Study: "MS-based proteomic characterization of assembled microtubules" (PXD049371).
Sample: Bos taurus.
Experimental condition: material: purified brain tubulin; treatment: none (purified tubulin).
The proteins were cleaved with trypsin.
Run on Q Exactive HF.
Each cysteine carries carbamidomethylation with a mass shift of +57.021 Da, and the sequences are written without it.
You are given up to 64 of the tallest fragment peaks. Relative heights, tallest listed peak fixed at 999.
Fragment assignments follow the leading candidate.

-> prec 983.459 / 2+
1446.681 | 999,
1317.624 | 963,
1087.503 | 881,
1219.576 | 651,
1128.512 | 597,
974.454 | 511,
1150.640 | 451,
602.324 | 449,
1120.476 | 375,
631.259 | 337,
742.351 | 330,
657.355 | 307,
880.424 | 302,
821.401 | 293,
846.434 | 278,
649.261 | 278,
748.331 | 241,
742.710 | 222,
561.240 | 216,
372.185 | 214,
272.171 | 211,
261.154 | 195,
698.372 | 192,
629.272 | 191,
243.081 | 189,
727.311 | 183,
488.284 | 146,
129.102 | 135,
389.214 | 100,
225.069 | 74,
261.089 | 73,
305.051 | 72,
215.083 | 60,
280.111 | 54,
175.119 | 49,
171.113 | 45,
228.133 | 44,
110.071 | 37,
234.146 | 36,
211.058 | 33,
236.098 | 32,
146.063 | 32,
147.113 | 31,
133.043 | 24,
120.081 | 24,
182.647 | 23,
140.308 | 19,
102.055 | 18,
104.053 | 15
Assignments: 1446.681 = y12 | 1317.624 = y11 | 974.454 = precursor-H2O^2 | 602.324 = y5 | 1120.476 = b9 | 631.259 = b5-H2O | 846.434 = y7 | 649.261 = b5 | 748.331 = b6 | 372.185 = y3-NH3 | 261.154 = y2 | 698.372 = y6-NH3 | 243.081 = b2-H2O | 488.284 = y4 | 129.102 = y1-H2O | 389.214 = y3 | 261.089 = b2 | 228.133 = LN internal | 146.063 = a1 | 147.113 = y1 | 102.055 = E immonium | 104.053 = M immonium
Top hit: (+26)-M(ox)SMKEVDEQMLNVQNK
P(correct): 85%
Matched intensity: 52% | Measured neutral mass: 1964.903 Da | Stretches of unproven order: M1-S2, M3-K4, D7-Q9, M10-L11